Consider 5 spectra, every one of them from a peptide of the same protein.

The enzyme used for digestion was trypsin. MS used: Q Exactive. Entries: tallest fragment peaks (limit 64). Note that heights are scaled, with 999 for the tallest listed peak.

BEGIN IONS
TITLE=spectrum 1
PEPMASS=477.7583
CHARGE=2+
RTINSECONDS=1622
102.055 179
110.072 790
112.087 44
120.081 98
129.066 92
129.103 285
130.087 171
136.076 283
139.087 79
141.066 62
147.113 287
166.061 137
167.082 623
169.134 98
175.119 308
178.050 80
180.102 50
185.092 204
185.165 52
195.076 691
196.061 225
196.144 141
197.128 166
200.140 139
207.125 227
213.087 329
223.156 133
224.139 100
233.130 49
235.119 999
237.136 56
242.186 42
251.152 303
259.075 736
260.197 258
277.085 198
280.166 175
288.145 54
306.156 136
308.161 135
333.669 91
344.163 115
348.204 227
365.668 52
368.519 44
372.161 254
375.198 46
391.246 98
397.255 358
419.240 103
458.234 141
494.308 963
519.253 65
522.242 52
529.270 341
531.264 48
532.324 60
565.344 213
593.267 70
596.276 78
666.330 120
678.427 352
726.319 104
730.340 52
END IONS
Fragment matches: 147.11 y1 +K, 260.20 y2 +L, 397.26 y3 +H, 494.31 y4 +P, 565.34 y5 +A, 678.43 y6 +L, 277.09 b2 +EM[Oxidation], 129.10 y1-H2O, 130.09 y1-NH3, 242.19 y2-H2O, 213.09 b2-CH4SO, 259.08 b2-H2O, 372.16 b3-H2O, 102.06 a1, 306.16 internal-APH, 348.20 internal-PHL, 419.24 internal-LAPH, 110.07 H immonium
Ranking: {"EM[Oxidation]LAPHLK": 0.99}

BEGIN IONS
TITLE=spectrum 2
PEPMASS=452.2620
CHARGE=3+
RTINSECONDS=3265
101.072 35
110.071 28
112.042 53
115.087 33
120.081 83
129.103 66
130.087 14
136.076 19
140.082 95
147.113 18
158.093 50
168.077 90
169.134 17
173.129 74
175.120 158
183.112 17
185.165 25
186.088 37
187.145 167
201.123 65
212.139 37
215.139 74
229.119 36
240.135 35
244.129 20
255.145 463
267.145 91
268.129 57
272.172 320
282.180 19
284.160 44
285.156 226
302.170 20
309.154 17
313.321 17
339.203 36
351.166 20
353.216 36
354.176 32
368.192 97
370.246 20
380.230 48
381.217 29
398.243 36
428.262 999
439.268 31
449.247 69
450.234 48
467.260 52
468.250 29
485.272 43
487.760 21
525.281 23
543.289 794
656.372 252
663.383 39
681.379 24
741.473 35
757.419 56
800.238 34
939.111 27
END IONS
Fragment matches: 175.12 y1 +R, 272.17 y2 +P, 428.26 y4 +GV, 543.29 y5 +D, 656.37 y6 +L, 757.42 y7 +T, 186.09 b2 +QG, 285.16 b3 +V, 398.24 b4 +I, 485.27 b5 +S, 255.15 y2-NH3, 525.28 y5-H2O, 168.08 b2-H2O, 267.15 b3-H2O, 268.13 b3-NH3, 380.23 b4-H2O, 381.22 b4-NH3, 467.26 b5-H2O, 468.25 b5-NH3, 101.07 a1, 158.09 a2, 370.25 a4, 173.13 internal-IS-CO, 183.11 internal-IS-H2O, 187.15 internal-LT-CO, 201.12 internal-IS, 215.14 internal-LT, 229.12 internal-LD, 284.16 internal-SLT-H2O, 302.17 internal-SLT
Ranking: {"QGVISLTLDGVPR": 0.99}

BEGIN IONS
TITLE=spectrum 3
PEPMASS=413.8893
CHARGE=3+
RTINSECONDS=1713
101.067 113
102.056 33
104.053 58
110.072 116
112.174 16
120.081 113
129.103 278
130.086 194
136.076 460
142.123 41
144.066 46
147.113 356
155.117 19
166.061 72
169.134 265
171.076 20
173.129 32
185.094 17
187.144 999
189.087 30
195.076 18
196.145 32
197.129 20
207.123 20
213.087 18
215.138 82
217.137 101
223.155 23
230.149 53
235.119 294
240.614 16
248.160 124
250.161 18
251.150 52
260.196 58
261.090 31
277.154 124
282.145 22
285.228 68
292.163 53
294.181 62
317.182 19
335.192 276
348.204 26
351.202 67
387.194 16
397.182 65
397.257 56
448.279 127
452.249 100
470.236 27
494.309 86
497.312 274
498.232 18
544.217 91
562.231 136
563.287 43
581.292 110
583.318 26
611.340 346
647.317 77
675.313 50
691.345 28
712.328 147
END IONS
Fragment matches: 147.11 y1 +K, 260.20 y2 +L, 397.26 y3 +H, 494.31 y4 +P, 562.23 b4, 675.31 b5 +L, 129.10 y1-H2O, 130.09 y1-NH3, 397.18 b3-H2O, 498.23 b4-CH4SO, 544.22 b4-H2O, 102.06 a1, 647.32 a5, 104.05 M immonium, 110.07 H immonium
Ranking: {"EREM[Oxidation]LAPHLK": 0.99}

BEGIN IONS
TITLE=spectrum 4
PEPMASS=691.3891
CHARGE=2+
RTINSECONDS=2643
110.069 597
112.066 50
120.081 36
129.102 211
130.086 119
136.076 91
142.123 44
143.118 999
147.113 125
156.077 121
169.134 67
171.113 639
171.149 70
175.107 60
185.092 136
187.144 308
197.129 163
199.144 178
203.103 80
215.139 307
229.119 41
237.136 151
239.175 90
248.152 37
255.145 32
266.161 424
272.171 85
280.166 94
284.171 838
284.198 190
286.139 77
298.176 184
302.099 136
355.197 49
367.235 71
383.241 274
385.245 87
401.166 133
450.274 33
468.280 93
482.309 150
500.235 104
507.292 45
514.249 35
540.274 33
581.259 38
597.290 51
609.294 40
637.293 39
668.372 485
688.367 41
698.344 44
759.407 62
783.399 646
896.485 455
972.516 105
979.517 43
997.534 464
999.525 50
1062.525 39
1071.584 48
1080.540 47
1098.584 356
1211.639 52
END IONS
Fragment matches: 147.11 y1 +K, 284.17 y2 +H, 383.24 y3 +V, 482.31 y4 +V, 668.37 y6 +GE, 783.40 y7 +D, 896.49 y8 +I, 997.53 y9 +T, 171.11 b2 +GI, 284.20 b3 +L, 385.25 b4 +T, 999.53 b10, 129.10 y1-H2O, 130.09 y1-NH3, 266.16 y2-H2O, 979.52 y9-H2O, 367.24 b4-H2O, 468.28 b5-H2O, 143.12 a2, 171.15 internal-VV-CO, 175.11 internal-TT-CO, 185.09 internal-TT-H2O, 187.14 internal-LT-CO, 197.13 internal-LT-H2O, 199.14 internal-VV, 203.10 internal-TT, 215.14 internal-LT, 229.12 internal-ID, 237.14 internal-VH, 286.14 internal-IDG, 302.10 internal-DGE, 401.17 internal-DGEV, 110.07 H immonium
Ranking: {"GILTTIDGEVVHK": 0.99}

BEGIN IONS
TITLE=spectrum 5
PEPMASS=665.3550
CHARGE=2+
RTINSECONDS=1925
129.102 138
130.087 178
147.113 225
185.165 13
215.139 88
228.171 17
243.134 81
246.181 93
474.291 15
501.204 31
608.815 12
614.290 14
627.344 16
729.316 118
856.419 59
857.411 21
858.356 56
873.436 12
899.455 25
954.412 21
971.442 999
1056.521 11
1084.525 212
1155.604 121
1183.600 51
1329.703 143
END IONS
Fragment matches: 147.11 y1 +K, 246.18 y2 +V, 474.29 y4 +DI, 608.82 y10++, 243.13 b2 +IE, 627.34 b5 +LDR, 856.42 b7 +ND, 971.44 b8 +D, 1084.53 b9 +I, 1183.60 b10 +V, 129.10 y1-H2O, 130.09 y1-NH3, 228.17 y2-H2O, 954.41 b8-NH3, 215.14 a2, 1155.60 a10, 1329.70 p, 501.20 internal-DRND
Ranking: {"IELDRNDDIVK": 0.99}

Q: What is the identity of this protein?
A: proton-translocating NAD(P)(+) transhydrogenase (TPE_1738, S5ZNP3, Treponema pedis).

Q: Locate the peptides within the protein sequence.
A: QGVISLTLDGVPR (109-121), EREMLAPHLK (240-249), EMLAPHLK (242-249), IELDRNDDIVK (345-355), GILTTIDGEVVHK (356-368).

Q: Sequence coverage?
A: 47 of 376 residues; coverage 12%.